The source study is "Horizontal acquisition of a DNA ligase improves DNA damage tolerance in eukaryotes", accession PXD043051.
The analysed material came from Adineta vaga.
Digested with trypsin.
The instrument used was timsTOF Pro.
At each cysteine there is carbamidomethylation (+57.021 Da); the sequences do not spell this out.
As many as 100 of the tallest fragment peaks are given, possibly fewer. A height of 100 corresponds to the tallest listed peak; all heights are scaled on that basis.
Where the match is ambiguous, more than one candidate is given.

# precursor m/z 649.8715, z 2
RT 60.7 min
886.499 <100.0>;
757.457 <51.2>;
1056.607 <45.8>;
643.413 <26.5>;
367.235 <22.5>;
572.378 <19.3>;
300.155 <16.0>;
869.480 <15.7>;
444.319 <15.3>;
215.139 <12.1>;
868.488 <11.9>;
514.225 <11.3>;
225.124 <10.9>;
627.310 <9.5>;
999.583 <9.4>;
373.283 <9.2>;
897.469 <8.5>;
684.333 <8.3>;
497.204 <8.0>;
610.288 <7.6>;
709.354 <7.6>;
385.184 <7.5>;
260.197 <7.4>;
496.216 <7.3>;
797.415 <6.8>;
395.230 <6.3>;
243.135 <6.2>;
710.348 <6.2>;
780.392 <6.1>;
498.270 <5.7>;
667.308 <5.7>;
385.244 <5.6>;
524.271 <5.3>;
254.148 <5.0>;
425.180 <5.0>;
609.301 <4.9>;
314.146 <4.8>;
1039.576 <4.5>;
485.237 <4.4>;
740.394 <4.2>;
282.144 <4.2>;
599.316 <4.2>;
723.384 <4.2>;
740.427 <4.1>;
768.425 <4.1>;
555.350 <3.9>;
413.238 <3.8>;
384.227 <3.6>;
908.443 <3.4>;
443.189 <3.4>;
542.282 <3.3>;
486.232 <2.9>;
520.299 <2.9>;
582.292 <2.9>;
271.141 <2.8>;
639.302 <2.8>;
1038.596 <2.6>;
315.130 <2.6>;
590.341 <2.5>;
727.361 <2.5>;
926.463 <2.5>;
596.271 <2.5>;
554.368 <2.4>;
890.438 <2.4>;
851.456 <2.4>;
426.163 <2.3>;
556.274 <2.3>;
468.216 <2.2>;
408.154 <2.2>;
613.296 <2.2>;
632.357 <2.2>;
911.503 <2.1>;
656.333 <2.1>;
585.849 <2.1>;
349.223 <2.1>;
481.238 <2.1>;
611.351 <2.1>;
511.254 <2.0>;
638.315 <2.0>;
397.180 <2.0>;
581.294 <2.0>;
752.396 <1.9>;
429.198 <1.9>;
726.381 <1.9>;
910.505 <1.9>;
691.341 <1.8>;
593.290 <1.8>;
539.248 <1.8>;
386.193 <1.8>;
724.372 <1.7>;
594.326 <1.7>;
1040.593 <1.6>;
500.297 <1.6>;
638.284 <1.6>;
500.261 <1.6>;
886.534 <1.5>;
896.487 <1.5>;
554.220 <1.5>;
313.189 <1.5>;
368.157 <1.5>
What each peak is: 260.197 = y2 +LK, 373.283 = y3 +I, 444.319 = y4 +A, 572.378 = y5 +Q, 643.413 = y6 +A, 757.457 = y7 +N, 886.499 = y8 +E, 999.583 = y9 +I, 500.297 = y9++, 1056.607 = y10 +G, 243.135 = b2 +EL, 300.155 = b3 +G, 413.238 = b4 +I, 542.282 = b5 +E, 656.333 = b6 +N, 727.361 = b7 +A, 926.463 = b9 +QA, 555.350 = y5-NH3, 740.427 = y7-NH3, 868.488 = y8-H2O, 869.480 = y8-NH3, 1038.596 = y10-H2O, 1039.576 = y10-NH3, 520.299 = y10-NH3++, 225.124 = b2-H2O, 282.144 = b3-H2O, 395.230 = b4-H2O, 524.271 = b5-H2O, 638.315 = b6-H2O, 639.302 = b6-NH3, 709.354 = b7-H2O, 908.443 = b9-H2O, 215.139 = a2, 385.244 = a4, 271.141 = int(AQA), 313.189 = int(QAI), 314.146 = int(NAQ), 315.130 = int(ENA), 384.227 = int(AQAI), 385.184 = int(NAQA), 443.189 = int(ENAQ)
Peptide: ELGIENAQAILK (confidence 0.99)
Elemental formula: C57H99N15O19
Mass error: +3.3 ppm
Bond coverage: 9 of 11
Precursor neutral mass: 1297.728 Da
Stretches of unproven order: E1-L2, L11-K12